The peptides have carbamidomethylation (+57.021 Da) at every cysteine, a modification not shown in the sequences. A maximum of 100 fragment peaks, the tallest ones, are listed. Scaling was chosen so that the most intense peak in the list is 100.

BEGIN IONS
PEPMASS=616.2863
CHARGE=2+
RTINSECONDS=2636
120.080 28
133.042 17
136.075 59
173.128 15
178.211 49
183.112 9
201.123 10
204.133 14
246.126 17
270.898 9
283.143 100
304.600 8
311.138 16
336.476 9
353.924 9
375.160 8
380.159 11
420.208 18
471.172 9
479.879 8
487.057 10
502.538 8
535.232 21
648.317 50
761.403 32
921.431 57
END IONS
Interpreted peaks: immonium F = 120.080, immonium C(cam) = 133.042, immonium Y = 136.075, y2 = 204.133, a2 = 283.143, b2 = 311.138, y4 = 420.208, b3 = 471.172, y5 = 535.232, y6 = 648.317, y7 = 761.403, y8 = 921.431
Sequence: YFCLLDSEGK 99%
Matched intensity: 70% | Bond coverage: 6 of 9 | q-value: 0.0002 | Neutral mass: 1230.558 Da

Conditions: The proteins were cleaved with trypsin. Acquisition: HCD on Orbitrap Fusion Lumos.